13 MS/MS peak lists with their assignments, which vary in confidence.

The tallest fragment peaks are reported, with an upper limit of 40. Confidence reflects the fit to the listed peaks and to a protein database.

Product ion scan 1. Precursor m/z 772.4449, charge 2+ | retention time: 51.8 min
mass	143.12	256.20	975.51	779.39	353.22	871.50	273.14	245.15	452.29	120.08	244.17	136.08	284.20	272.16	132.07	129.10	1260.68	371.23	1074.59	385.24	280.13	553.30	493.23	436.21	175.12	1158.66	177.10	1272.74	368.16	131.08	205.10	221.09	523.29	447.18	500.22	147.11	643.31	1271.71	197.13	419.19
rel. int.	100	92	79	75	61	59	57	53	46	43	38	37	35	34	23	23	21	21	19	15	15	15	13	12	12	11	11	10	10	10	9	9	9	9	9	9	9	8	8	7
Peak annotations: y1 +K (147.11), y5 (553.30), y7 +PE (779.39), y9 +PV (975.51), y10 +V (1074.59), y12 +SV (1260.68), b2 +[+57.0215]-LL (284.20), b3 +S (371.23), y1-H2O (129.10), b3-H2O (353.22), b4-H2O (452.29), a1 (143.12), a2 (256.20), int. VP (197.13), int. GY (221.09), int. PEGY (447.18), int. PVPEGY (643.31), immonium Y (136.08)
Sequences that fit:
1. [+57.0215]-LLSVVPVPEGYSVK (65%)

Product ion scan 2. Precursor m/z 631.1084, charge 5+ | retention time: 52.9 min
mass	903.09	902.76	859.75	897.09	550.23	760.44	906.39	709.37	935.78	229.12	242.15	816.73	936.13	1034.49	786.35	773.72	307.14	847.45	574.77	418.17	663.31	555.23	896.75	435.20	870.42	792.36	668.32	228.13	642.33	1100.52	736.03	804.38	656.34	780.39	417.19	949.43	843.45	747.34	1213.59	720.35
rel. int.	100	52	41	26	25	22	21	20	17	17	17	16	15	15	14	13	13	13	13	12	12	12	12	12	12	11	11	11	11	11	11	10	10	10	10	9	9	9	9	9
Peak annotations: -
Sequences that fit: no peptide assigned

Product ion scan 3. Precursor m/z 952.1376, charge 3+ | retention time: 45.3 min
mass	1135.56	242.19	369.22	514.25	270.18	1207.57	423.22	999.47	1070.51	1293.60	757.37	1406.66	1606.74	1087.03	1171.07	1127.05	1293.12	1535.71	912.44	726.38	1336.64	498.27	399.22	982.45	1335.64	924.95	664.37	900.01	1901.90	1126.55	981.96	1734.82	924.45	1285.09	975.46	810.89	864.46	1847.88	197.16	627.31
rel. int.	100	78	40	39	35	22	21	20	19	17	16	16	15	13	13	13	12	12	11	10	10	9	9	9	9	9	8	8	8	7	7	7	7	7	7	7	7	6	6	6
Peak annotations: y3 +PPR (369.22), y4 +E (498.27), y5 +E (627.31), y6 +V (726.38), y8 +GE (912.44), y9 +S (999.47), y10 +A (1070.51), y11 +H (1207.57), y12 +Q (1335.64), y13 +A (1406.66), y14 +E (1535.71), y15 +A (1606.74), y16 +Q (1734.82), y17 +L (1847.88), y17(2+) (924.45), y18(2+) +D (981.96), y20(2+) +PI (1087.03), y21(2+) +P (1135.56), y22(2+) +A (1171.07), y24(2+) +ED (1293.12), b2 +[+57.0215]-IV (270.18), b3 +E (399.22), b4 +D (514.25), y9-NH3 (982.45), y21-H2O(2+) (1126.55), y21-NH3(2+) (1127.05), a2 (242.19), int. PPID (423.22), int. PPIDLQ (664.37), y17(2+)+i (924.95), y12+i (1336.64)
Sequences that fit:
1. [+57.0215]-IVEDAPPIDLQAEAQHASGEVEEPPR (70%)

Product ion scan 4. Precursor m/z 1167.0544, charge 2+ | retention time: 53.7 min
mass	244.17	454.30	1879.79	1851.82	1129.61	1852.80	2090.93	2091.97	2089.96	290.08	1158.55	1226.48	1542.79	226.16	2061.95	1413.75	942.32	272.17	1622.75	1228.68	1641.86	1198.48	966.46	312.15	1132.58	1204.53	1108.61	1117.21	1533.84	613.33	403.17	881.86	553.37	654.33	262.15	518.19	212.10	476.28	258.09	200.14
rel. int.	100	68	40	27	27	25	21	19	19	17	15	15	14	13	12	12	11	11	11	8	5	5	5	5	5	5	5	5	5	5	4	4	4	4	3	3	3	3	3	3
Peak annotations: y2 +PK (244.17), y4 +PL (454.30), y5 +V (553.37), y14 (1542.79), y15 +V (1641.86), b2 +EC[+57.0215] (290.08), b3 +I (403.17), b7 (942.32), b10 +GQV (1226.48), b16 (1879.79), b18 +PL (2089.96), y2-H2O (226.16), a10 (1198.48), a18 (2061.95), precursor-NH3(2+) (1158.55), int. PC[+57.0215] (258.09), int. PC[+57.0215]PSLV (654.33)
Sequences that fit:
1. EC[+57.0215]IC[+57.0215]EVEGQVPC[+57.0215]PSLVPLPK with a sodium ion in place of a proton (+21.982 Da) (unlocalised) (40%)

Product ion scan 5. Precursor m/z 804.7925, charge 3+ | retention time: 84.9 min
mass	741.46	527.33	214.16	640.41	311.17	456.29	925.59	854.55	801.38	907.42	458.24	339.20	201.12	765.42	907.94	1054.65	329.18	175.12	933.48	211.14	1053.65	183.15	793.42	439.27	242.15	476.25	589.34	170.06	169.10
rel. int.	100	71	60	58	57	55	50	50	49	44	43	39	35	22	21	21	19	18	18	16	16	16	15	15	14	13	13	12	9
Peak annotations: y1 +R (175.12), y4 +PAI (456.29), y5 +A (527.33), y6 +L (640.41), y7 +T (741.46), y8 +L (854.55), y9 +A (925.59), y10 +Q (1053.65), b2 +[+57.0215]-AL (242.15), b3 +S (329.18), b4 +F (476.25), b5 +L (589.34), b7 +GF (793.42), y4-NH3 (439.27), b3-H2O (311.17), b4-H2O (458.24), b9-H2O (933.48), a2 (214.16), int. AP (169.10), int. PI-CO (183.15), int. LS (201.12), int. PI (211.14), int. PIQ (339.20), y10+i (1054.65)
Sequences that fit:
1. [+57.0215]-ALSFLGFSAPTPIQALTLAPAIR (75%)

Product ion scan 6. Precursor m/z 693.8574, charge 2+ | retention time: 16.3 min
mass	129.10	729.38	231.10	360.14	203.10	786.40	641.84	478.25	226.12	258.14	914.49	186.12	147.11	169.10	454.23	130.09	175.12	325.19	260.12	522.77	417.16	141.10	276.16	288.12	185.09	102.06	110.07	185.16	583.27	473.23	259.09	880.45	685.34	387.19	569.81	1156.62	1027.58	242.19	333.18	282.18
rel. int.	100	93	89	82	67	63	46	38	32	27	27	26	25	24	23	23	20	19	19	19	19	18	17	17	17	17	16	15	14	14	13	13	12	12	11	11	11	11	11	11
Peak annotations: y1 +K (147.11), y2 +E (276.16), y6 (729.38), y7 +K[+57.0215] (914.49), y8 +L (1027.58), y9 +E (1156.62), b2 +TE (231.10), b3 +E (360.14), b4 +L (473.23), y1-H2O (129.10), y1-NH3 (130.09), y2-H2O (258.14), y3-H2O (387.19), y9-H2O(2+) (569.81), a2 (203.10), precursor-NH3(2+) (685.34), int. PQ (226.12), int. EE (259.09), int. PQV (325.19), int. PQVE (454.23), int. PQVEE (583.27), immonium E (102.06)
Sequences that fit:
1. TEELK[+57.0215]PQVEEK (70%)

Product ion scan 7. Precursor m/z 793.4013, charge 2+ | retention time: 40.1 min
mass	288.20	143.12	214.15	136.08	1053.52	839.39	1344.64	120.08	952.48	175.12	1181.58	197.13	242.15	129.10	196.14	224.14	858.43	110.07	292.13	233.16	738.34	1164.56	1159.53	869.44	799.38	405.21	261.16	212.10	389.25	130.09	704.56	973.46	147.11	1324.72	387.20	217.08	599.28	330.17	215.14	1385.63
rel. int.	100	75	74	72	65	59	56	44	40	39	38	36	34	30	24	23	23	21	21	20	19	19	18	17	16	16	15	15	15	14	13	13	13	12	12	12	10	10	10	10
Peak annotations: y1 +R (175.12), y2 +I (288.20), y5 +D[+57.0215]YD (738.34), y6 +T (839.39), y7 +L (952.48), y8 +T (1053.52), y9 +Q (1181.58), y10 +Y (1344.64), b2 +QL (242.15), b3 +Y (405.21), b2-H2O (224.14), b3-H2O (387.20), a2 (214.15), int. TL-H2O (197.13), int. TL (215.14), int. YQ (292.13), immonium Y (136.08)
Sequences that fit:
1. QLYQTLTD[+57.0215]YDIR (40%)
2. QLYQTLTDYD[+57.0215]IR (35%)
These differ only in where the modification sits.

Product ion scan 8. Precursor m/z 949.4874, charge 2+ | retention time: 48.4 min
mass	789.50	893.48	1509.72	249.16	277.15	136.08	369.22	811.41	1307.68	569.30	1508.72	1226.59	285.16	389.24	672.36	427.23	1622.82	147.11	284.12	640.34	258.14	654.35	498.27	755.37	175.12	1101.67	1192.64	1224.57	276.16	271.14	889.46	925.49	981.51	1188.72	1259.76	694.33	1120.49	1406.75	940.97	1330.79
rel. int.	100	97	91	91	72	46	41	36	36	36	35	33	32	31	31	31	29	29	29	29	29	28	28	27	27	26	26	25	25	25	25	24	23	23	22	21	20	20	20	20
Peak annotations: y1 +K (147.11), y2 +E (276.16), y3 +L (389.24), y6 +PAD (672.36), y11 (1224.57), y14 +GNL (1508.72), y15(2+) +I (811.41), b2 +LY (277.15), b11 (1226.59), b14 +PAD (1509.72), b15 +L (1622.82), y2-H2O (258.14), y6-H2O (654.35), a2 (249.16), precursor-NH3(2+) (940.97), int. PAD (284.12), int. IGN (285.16), immonium Y (136.08)
Sequences that fit:
1. LYIGNLNESVTPADLEK, carrying a sodium ion in place of a proton (+21.982 Da) at an undetermined site (40%)

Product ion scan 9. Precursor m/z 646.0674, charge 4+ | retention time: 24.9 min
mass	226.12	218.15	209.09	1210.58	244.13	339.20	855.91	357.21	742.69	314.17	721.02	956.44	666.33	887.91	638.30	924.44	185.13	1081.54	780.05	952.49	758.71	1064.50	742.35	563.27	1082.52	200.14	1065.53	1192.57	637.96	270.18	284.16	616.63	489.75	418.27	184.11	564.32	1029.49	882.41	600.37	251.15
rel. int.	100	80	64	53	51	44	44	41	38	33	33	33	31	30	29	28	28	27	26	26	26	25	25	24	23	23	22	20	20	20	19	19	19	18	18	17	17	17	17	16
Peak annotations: -
Sequences that fit: unassigned

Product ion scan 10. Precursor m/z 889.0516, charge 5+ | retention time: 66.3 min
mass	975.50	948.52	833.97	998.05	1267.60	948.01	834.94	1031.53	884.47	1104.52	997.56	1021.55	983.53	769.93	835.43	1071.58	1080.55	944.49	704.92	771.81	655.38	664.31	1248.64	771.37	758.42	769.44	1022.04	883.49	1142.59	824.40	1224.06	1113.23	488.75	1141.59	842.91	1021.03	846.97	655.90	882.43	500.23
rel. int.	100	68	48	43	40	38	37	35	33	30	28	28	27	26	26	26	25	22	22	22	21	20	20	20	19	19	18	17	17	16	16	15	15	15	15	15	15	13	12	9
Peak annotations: y5 (664.31), y8 +PTL (975.50), y9 +E (1104.52), y10 +Y (1267.60), b12(2+) (655.38), b13(2+) +V (704.92), b14(2+) +E (769.44), b15(2+) +E (833.97), b16(2+) +V (883.49), b17(2+) +E (948.01), b18(2+) +V (997.56), int. PSSLD (500.23), b17(2+)+i (948.52)
Sequences that fit:
1. KPRPVSLFSTPVVEEVEVPSSLDESPM[+15.9949]AFYEPTLDC[+57.0215]TLR at M+3 (85%)

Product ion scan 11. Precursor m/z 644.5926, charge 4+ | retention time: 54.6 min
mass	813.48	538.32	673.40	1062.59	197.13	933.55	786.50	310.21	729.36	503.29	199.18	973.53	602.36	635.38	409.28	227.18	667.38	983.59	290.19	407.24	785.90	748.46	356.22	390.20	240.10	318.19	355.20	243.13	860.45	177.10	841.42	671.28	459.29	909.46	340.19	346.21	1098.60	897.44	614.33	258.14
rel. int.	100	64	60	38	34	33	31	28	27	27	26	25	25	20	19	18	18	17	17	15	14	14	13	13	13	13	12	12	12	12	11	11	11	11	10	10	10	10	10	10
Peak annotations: y3 +AQK (346.21), y4 +L (459.29), y7 +PEK (813.48), y7(2+) (407.24), y9 +GL (983.59), y11(2+) +ED (614.33), y13(2+) +DD (729.36), y14(2+) +L (785.90), b2 +PV (197.13), b3 +I (310.21), b4 +V (409.28), b5 +E (538.32), b6 +P (635.38), b7 +L (748.46), y2-NH3 (258.14), y15-NH3(2+) (841.42), int. LE (243.13), int. EPL (340.19), int. PEK (355.20), int. PEKLAQ (667.38)
Sequences that fit:
1. PVIVEPLEQLDDEDGLPEKLAQK (99%)

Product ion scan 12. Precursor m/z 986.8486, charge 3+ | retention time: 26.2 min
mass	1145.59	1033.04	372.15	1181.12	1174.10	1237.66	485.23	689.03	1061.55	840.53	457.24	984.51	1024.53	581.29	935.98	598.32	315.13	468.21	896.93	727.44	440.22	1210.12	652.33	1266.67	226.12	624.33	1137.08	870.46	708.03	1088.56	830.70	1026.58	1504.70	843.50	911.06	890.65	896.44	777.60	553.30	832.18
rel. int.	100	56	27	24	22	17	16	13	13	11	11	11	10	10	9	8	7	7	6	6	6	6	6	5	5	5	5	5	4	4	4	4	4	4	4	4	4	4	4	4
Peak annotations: y11 (1026.58), y18(2+) (935.98), y19(2+) +P (984.51), y20(2+) +P (1033.04), y22(2+) +PQ (1145.59), y23(2+) +A (1181.12), y24(2+) +L (1237.66), b3 +GAE[+57.0215] (315.13), b4 +G (372.15), b5 +I (485.23), b6 +L (598.32), y20-NH3(2+) (1024.53), y22-NH3(2+) (1137.08), a5 (457.24), int. PQ (226.12)
Sequences that fit:
1. GAE[+57.0215]GILAPQPPPPQQHQERPGAAAIGSAR (20%)
2. [+57.0215]-GAEGILAPQPPPPQQHQERPGAAAIGSAR (10%)
These differ only in where the modification sits.

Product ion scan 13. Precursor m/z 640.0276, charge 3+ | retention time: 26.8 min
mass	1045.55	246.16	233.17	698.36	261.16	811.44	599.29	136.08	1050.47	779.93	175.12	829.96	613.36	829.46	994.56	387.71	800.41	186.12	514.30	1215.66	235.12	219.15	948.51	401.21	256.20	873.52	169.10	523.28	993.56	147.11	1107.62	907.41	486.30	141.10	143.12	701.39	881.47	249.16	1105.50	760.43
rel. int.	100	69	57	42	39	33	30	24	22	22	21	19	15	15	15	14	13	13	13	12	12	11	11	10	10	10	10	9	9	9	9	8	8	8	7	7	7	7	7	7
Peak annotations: y1 +R (175.12), y2 +A (246.16), y5 +THD (599.29), y6 +V (698.36), y7 +L (811.44), y8 +H (948.51), y9 +P (1045.55), y9(2+) (523.28), y11 +GI (1215.66), y14(2+) +GTK[+57.0215] (779.93), y15(2+) +V (829.46), b2 +IF (261.16), b7 (760.43), b8 +I (873.52), b10 +PH (1107.62), a2 (233.17), int. PH (235.12), int. GTK[+57.0215]G (401.21), y15(2+)+i (829.96)
Sequences that fit:
1. IFVGTK[+57.0215]GIPHLVTHDAR (70%)

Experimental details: The specimen is from Homo sapiens. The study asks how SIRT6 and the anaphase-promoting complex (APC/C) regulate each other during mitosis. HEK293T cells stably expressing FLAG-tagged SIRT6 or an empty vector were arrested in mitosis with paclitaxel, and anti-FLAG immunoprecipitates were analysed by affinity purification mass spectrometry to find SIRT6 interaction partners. The sample was digested using trypsin. Spectra were recorded on Q Exactive HF using HCD fragmentation.